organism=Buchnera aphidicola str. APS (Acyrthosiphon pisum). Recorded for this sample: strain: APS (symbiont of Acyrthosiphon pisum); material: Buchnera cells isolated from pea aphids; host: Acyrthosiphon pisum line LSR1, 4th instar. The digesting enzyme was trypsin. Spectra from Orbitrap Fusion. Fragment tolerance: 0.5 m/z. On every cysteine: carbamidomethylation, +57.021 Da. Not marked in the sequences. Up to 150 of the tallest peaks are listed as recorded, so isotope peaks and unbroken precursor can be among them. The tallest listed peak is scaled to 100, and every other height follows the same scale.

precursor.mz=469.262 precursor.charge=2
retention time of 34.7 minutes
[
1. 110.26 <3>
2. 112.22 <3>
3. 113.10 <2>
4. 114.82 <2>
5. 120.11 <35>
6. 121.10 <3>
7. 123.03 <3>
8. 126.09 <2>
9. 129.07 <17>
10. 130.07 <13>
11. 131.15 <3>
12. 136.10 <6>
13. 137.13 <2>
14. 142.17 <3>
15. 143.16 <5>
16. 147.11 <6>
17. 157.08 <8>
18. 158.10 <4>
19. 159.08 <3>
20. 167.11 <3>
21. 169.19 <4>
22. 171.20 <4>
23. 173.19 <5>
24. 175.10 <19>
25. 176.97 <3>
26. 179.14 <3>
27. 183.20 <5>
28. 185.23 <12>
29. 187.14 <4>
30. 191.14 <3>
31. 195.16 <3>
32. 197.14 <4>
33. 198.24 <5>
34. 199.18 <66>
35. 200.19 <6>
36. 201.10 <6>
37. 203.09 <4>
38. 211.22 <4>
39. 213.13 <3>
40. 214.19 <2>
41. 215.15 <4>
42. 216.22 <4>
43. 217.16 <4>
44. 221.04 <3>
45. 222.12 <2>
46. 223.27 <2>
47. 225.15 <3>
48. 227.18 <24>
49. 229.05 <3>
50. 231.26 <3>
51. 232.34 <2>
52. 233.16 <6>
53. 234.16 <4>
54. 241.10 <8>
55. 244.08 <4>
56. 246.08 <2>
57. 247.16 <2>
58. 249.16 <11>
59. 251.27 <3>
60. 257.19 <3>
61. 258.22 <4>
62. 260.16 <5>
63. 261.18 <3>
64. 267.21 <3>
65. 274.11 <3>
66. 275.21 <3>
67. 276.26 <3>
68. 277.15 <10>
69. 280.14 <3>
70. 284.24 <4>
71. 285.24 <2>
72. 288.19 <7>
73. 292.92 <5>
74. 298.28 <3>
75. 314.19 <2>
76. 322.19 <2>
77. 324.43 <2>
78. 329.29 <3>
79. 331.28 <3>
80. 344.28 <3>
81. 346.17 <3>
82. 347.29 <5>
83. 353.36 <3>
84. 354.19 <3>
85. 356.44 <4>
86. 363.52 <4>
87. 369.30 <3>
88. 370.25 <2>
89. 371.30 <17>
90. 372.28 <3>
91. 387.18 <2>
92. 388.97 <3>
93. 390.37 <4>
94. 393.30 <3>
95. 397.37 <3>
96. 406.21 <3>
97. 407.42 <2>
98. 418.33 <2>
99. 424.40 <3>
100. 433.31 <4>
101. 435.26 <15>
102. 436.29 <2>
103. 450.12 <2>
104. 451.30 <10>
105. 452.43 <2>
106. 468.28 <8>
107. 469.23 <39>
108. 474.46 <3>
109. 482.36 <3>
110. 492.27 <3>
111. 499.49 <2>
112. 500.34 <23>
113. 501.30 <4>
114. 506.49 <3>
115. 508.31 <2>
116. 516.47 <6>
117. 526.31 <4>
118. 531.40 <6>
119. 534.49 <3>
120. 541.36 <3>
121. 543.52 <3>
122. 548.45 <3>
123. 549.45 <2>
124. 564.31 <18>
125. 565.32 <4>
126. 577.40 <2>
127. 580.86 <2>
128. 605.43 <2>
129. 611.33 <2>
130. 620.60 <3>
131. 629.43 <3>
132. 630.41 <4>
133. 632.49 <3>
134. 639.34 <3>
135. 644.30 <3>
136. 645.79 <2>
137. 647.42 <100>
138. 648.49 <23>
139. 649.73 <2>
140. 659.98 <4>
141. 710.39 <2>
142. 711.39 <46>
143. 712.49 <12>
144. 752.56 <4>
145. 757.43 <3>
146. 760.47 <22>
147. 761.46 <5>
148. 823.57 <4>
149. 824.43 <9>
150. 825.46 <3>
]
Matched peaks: 175.10 [y1 +R], 322.19 [y2 +M(+15.99)], 435.26 [y3 +I], 564.31 [y4 +E], 711.39 [y5 +F], 824.43 [y6 +L], 227.18 [b2 +LL], 199.18 [a2], 120.11 [immonium F], 436.29 [y3+i], 565.32 [y4+i], 712.49 [y5+i], 825.46 [y6+i]
Proposed sequence: LLFEIM(+15.99)R, highly likely
Intensity explained: 26%; Bond coverage: 6 of 6; Stretches of unproven order: none